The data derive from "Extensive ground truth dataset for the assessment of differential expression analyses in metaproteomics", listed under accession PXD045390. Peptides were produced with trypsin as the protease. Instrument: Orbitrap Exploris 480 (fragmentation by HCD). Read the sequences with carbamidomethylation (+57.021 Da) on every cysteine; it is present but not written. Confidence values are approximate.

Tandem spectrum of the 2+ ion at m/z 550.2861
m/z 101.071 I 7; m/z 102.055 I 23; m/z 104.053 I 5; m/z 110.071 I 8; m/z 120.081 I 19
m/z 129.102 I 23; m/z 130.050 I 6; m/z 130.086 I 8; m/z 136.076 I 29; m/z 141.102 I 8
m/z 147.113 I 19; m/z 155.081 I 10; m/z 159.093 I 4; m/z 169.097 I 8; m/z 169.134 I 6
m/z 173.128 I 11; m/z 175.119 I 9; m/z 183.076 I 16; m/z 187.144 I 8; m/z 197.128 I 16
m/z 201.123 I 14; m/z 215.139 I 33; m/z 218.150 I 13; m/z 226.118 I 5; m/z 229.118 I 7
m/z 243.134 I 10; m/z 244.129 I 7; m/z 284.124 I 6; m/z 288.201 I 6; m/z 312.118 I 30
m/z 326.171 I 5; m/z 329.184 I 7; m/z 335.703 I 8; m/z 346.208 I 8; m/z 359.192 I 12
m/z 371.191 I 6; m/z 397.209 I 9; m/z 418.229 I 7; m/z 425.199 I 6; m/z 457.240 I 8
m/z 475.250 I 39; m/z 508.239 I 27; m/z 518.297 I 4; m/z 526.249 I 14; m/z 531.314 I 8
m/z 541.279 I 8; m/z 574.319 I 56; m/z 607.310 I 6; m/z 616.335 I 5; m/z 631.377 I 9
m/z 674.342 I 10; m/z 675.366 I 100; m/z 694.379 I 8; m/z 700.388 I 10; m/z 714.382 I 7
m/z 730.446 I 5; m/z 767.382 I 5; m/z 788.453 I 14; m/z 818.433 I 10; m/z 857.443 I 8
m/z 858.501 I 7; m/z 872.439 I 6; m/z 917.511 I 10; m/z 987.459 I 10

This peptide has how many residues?
The peptide is 10 residues long.

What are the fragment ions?
- 147.113: y1 +K
- 218.150: y2 +A
- 346.208: y3 +Q
- 475.250: y4 +E
- 574.319: y5 +V
- 675.366: y6 +T
- 788.453: y7 +L
- 183.076: b2 +[Gln->pyro-Glu]-QA
- 312.118: b3 +E
- 425.199: b4 +L
- 526.249: b5 +T
- 129.102: y1-H2O
- 130.086: y1-NH3
- 201.123: y2-NH3
- 329.184: y3-NH3
- 457.240: y4-H2O
- 508.239: b5-H2O
- 607.310: b6-H2O
- 155.081: a2
- 284.124: a3
- 397.209: a4
- 541.279: prec-H2O 2+
- 187.144: int. LT-CO
- 197.128: int. LT-H2O
- 215.139: int. LT
- 229.118: int. VE
- 101.071: imm(Q)
- 102.055: imm(E)

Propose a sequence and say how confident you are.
{"[Gln->pyro-Glu]-QAELTVEQAK": "firm"}
Apparently also in the isolation window: LEQVLTRIE (2+, m/z 550.82): b2 243.134, b3 371.191, y5 631.377, y6 730.446, y7 858.501